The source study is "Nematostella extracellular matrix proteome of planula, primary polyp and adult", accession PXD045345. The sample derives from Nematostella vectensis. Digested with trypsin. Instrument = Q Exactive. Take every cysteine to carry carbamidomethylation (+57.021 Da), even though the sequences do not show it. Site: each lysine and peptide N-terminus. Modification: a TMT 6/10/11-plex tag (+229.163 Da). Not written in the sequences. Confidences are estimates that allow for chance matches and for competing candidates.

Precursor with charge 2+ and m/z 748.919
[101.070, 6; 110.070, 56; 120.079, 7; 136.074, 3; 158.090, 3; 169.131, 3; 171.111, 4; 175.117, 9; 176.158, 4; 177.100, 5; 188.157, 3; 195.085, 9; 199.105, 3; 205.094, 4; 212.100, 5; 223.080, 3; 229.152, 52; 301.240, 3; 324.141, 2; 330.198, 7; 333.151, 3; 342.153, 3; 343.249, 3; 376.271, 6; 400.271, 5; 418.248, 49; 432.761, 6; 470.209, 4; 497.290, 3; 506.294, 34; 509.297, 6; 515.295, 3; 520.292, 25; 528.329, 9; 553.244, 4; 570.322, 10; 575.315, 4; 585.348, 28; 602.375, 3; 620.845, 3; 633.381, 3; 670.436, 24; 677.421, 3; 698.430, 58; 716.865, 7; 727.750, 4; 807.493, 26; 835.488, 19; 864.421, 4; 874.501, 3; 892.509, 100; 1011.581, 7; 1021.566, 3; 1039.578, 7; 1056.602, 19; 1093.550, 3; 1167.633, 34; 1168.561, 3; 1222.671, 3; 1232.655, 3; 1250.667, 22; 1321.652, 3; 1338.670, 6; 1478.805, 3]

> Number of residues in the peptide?
Its length is 12 residues.

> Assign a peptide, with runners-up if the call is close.
GLQGLHGFQTPL
Estimated probability: 99%

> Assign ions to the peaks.
ion	m/z
immonium Q	101.070
immonium H	110.070
immonium F	120.079
int GL	171.111
int GF-CO	177.100
int HG	195.085
int TP	199.105
int GF	205.094
y2	229.152
y3	330.198
int GFQ	333.151
int HGF	342.153
b2	400.271
b6++	418.248
int HGFQ	470.209
b8++	520.292
b3	528.329
b9-H2O++	575.315
b4	585.348
a5	670.436
b5	698.430
a6	807.493
b6	835.488
b7-H2O	874.501
b7	892.509
a8	1011.581
b8-H2O	1021.566
b8	1039.578
b9	1167.633
b10-H2O	1250.667

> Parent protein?
Calponin-homology (CH) domain-containing protein (NEMVEDRAFT_v1g211305, A7SF38), residues 1411 to 1422.

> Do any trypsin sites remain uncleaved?
Missed cleavages: none.

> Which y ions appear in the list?
y2 and y3.

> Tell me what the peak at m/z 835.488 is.
That peak, m/z 835.488, is b6: the first 6 residues (GLQGLH), charge 1+.